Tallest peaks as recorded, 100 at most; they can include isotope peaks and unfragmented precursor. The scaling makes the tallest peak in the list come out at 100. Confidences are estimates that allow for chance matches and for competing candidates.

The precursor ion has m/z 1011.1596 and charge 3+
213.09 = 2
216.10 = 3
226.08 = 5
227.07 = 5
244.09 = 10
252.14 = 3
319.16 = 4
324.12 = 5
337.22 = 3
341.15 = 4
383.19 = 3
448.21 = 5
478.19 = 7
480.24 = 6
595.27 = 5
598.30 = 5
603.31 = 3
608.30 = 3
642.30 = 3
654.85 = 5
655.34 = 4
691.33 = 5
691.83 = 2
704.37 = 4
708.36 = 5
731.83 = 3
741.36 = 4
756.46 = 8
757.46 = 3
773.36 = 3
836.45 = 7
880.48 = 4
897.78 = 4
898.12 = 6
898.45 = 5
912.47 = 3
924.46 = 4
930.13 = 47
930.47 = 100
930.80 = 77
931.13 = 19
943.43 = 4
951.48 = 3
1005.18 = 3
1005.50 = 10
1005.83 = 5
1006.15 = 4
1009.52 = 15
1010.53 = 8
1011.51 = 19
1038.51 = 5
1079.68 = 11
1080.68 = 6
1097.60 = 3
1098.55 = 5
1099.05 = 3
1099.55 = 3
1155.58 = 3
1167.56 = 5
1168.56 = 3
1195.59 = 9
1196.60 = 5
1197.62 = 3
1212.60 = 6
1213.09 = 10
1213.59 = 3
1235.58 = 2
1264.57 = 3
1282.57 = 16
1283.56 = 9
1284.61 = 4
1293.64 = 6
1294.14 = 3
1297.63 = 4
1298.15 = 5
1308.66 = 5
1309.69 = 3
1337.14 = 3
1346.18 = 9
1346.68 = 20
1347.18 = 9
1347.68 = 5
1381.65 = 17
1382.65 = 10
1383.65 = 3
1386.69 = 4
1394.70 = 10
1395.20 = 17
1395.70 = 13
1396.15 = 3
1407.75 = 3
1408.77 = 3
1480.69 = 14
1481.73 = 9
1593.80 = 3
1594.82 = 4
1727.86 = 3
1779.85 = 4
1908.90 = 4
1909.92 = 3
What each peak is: 319.16 y3, 448.21 y4, 595.27 y5, 708.36 y6, 836.45 y7, 951.48 y8, 1038.51 y9, 1167.56 y10, 1282.57 y11, 1381.65 y12, 691.33 y12(2+), 1480.69 y13, 1593.80 y14, 1908.90 y16, 1098.55 y19(2+), 1212.60 y21(2+), 1297.63 y23(2+), 1346.18 y24(2+), 1394.70 y25(2+), 930.13 y25(3+), 244.09 b2, 341.15 b3, 608.30 b6, 1264.57 y11-H2O, 226.08 b2-H2O, 227.07 b2-NH3, 324.12 b3-NH3, 478.19 b5-NH3, 1235.58 b12-NH3, 216.10 a2, 1005.18 p-H2O(3+), 1005.50 p-NH3(3+), 252.14 internal PPG, 383.19 internal PGID, 480.24 internal PPGID, 691.83 y12(2+) M+1, 930.47 y25(3+) M+1, 930.80 y25(3+) M+2, 931.13 y25(3+) M+3, 1005.83 p-NH3(3+) M+1, 1099.05 y19(2+) M+1, 1099.55 y19(2+) M+2, 1168.56 y10 M+1, 1213.09 y21(2+) M+1, 1213.59 y21(2+) M+2, 1346.68 y24(2+) M+1, 1347.18 y24(2+) M+2, 1347.68 y24(2+) M+3, 1382.65 y12 M+1, 1383.65 y12 M+2, 1395.20 y25(2+) M+1, 1395.70 y25(2+) M+2, 1594.82 y14 M+1, 1909.92 y16 M+1
Suggested sequence: QDPPGIDLTSVEWLVVDESDKLFEDGK
P(correct): 0.99
Also possible: none
Chemical formula: C135H207N31O48 | Theoretical neutral mass: 3030.4710 Da | Mass error: -4.6 ppm | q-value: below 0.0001

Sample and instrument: The sample derives from Cricetulus griseus. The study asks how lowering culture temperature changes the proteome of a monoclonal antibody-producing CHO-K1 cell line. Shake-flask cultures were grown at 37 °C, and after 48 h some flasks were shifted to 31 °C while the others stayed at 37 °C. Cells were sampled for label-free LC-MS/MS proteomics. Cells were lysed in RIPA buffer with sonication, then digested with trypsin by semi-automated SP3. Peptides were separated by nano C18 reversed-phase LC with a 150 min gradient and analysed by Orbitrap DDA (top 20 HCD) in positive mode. Experimental condition: strain: CHO-K1 (monoclonal antibody producing); material: cells; medium: SFM-II; treatment: 37 °C (no shift). Protease used: trypsin. Instrument: Orbitrap Eclipse, HCD.